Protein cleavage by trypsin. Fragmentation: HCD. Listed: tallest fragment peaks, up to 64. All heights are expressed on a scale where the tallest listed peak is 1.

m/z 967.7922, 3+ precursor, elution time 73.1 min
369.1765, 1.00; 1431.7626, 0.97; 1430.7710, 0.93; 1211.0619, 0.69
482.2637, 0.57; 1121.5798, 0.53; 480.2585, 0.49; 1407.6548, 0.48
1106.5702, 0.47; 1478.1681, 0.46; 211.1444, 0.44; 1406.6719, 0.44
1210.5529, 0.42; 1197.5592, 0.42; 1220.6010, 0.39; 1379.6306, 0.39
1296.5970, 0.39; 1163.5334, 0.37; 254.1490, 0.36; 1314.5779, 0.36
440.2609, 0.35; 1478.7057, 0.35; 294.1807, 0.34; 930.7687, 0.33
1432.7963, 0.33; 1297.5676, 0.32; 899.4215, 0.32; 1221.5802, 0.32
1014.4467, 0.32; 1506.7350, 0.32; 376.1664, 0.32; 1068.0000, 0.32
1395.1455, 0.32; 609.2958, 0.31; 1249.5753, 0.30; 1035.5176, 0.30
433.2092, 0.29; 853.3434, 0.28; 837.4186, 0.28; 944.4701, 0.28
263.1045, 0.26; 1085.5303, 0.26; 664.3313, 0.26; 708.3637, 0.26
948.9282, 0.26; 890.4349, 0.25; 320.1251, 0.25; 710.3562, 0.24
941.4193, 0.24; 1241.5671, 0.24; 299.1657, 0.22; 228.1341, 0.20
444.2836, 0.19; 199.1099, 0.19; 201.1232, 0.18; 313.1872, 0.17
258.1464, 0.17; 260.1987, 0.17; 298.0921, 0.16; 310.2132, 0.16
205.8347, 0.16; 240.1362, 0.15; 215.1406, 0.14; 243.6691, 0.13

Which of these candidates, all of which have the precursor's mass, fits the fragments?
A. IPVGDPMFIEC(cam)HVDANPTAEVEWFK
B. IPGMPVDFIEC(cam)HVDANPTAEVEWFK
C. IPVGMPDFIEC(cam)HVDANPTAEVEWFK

IPVGDPMFIEC(cam)HVDANPTAEVEWFK, listed as A.

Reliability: 0.99
Fragment assignments: 369.1765 = internal PVGD, 1211.0619 = y20²⁺+i, 482.2637 = b5, 480.2585 = y3, 1106.5702 = y9, 211.1444 = b2, 1406.6719 = y12, 1210.5529 = y20²⁺, 1220.6010 = y10, 1296.5970 = y22²⁺, 254.1490 = internal PVG, 294.1807 = y2, 1014.4467 = y17-NH3²⁺, 609.2958 = y4, 837.4186 = y6, 708.3637 = y5, 890.4349 = y7-H2O, 710.3562 = b7, 1241.5671 = b11-H2O, 310.2132 = b3